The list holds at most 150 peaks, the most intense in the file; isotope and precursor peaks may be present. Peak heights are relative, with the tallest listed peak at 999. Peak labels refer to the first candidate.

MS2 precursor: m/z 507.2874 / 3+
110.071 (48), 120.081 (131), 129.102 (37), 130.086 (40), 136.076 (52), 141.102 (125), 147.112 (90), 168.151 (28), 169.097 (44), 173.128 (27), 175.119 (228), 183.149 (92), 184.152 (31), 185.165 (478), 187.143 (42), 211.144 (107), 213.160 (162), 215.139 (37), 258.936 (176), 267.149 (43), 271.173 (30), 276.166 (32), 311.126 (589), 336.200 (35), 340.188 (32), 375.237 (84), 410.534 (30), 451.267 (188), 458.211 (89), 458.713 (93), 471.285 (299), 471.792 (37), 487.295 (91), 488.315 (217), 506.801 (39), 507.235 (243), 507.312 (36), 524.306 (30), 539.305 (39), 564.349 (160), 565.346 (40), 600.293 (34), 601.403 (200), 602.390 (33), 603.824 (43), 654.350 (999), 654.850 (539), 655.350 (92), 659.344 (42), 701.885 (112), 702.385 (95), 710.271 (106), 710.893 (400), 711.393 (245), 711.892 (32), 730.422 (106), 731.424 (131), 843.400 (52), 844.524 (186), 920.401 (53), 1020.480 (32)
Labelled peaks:
175.12,y1+
451.27,y3+
564.35,y4+
539.31,y8++
603.82,y9++
654.35,y10++
710.89,y11++
213.16,b2+
271.17,y2-NH3+
701.89,y11-H2O++
185.17,a2+
187.14,int LT-CO
215.14,int LT
136.08,Y immonium
654.85,y10++ M+1
655.35,y10++ M+2
702.39,y11-H2O++ M+1
711.39,y11++ M+1
711.89,y11++ M+2
Candidate: VLTERDEILYLR
Conf.: 99%
Close rivals: none
Molecular formula: C68H114N18O21
Cleavages seen: 7 of 11
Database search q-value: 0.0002
Protein: U3 small nucleolar RNA-associated protein 22 (UTP22, P53254)
Protein positions: 854-865
Organism: Saccharomyces cerevisiae
Precursor neutral mass: 1518.840 Da
Order not fixed by the main ion series: R5-I8, Y10-L11

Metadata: Material from Saccharomyces cerevisiae was analysed. Experimental condition: strain: BY4741; material: cells; genotype: NAT3-protein A tagged; treatment: bait Nat3p (NatB); extract: IgG affinity purification of translating ribosomes (sel-TRAP). Digestion: trypsin. The mass spectrometer used was Q Exactive, with HCD as the fragmentation method.